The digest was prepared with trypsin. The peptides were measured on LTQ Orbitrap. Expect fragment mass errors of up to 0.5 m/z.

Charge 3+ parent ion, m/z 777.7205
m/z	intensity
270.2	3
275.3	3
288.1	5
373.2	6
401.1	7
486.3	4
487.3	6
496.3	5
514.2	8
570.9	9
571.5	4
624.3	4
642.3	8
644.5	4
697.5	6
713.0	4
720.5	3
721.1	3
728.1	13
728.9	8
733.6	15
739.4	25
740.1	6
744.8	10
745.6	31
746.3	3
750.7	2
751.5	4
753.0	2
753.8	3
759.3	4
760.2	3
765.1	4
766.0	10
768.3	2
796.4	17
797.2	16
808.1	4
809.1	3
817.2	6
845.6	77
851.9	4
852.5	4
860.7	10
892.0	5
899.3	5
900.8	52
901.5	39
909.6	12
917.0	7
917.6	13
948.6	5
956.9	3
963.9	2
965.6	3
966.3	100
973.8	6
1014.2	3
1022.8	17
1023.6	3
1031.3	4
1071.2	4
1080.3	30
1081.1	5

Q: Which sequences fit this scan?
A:
  ATDILQGS[+79.9663]PVESGPTTPLPDKK	98%

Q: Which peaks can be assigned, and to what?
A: b3-H2O = 270.2; b3 = 288.1; b4 = 401.1; y4 = 487.3; b5-H2O = 496.3; b5 = 514.2; y11++ = 570.9; b6-H2O = 624.3; b6 = 642.3; y14++ = 733.6; y16-H3PO4++ = 796.4; y16++ = 845.6; y17-H3PO4++ = 860.7; y17++ = 909.6; y18-H3PO4++ = 917.0; y18++ = 966.3; y19++ = 1022.8; y20++ = 1080.3

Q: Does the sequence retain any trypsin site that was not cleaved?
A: 1, located after K21.

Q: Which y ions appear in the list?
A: y4, y11, y14, y16, y17, y18, y19 and y20.

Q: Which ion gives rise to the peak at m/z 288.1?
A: For m/z 288.1, the assignment is b3: the first 3 residues (ATD), charge 1+.